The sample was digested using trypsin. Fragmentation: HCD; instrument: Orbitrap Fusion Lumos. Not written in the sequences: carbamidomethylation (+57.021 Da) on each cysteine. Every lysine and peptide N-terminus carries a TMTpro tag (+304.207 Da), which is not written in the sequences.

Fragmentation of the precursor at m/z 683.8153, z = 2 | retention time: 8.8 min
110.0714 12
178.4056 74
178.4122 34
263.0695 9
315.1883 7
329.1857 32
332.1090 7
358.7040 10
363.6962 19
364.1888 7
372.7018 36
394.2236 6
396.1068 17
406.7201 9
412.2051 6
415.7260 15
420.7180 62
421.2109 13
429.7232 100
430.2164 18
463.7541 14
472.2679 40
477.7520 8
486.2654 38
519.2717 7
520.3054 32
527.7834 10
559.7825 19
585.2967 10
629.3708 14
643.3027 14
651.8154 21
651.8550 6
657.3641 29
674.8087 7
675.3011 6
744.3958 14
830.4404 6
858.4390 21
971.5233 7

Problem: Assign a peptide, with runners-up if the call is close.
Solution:
- TNHSNIM[+15.9949]DD - firm

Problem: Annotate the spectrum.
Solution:
110.0714  imm. H
263.0695  int(M[+15.9949]D)
332.1090  y3-CH4SO
363.6962  b4-H2O^2
364.1888  b4-NH3^2
372.7018  b4^2
396.1068  y3
420.7180  b5-H2O^2
421.2109  b5-NH3^2
429.7232  b5^2
477.7520  b6-NH3^2
486.2654  b6^2
520.3054  b2
559.7825  b7^2
629.3708  a3
651.8154  p-CH4SO^2
657.3641  b3
674.8087  p-H2O^2
675.3011  p-NH3^2
744.3958  b4
830.4404  a5
858.4390  b5
971.5233  b6